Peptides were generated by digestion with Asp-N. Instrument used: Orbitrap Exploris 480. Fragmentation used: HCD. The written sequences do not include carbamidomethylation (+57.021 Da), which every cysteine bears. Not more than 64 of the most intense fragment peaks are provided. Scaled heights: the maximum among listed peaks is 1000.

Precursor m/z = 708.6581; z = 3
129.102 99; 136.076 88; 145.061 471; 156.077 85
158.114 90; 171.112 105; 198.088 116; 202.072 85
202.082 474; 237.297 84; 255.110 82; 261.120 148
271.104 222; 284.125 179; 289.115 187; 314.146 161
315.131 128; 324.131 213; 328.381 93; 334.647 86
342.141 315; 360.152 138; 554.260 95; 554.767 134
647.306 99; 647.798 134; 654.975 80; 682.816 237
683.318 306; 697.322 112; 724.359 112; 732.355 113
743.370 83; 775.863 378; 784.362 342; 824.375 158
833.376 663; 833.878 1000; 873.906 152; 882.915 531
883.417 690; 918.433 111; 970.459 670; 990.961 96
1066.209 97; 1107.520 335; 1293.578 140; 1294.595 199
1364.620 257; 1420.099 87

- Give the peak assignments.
  136.08 immonium Y
145.06 b2
171.11 internal AV
202.08 b3
261.12 a4
271.10 b4-18
289.12 b4
324.13 internal GEH
342.14 b5-18
360.15 b5
554.26 y11^2+
647.31 y13^2+
682.82 y14^2+
683.32 y14^2+ 13C
697.32 y7
732.36 y15^2+
775.86 y16^2+
784.36 y8
824.38 y17-18^2+
833.38 y17^2+
833.88 y17^2+ 13C
873.91 y18-18^2+
882.92 y18^2+
883.42 y9
918.43 y19^2+
970.46 y10
1107.52 y11
1293.58 y13
1364.62 y14

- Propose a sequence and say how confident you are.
  SGGSAVDSVAGEHSVSGRSSAYG
Confidence: 0.99

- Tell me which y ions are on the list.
  y7, y8, y9, y10, y11, y13, y14, y15, y16, y17, y18 and y19.

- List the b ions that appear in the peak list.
  b2, b3, b4 and b5.

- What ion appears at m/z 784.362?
  It is y8 at m/z 784.362: the last 8 residues (SGRSSAYG), charge 1+.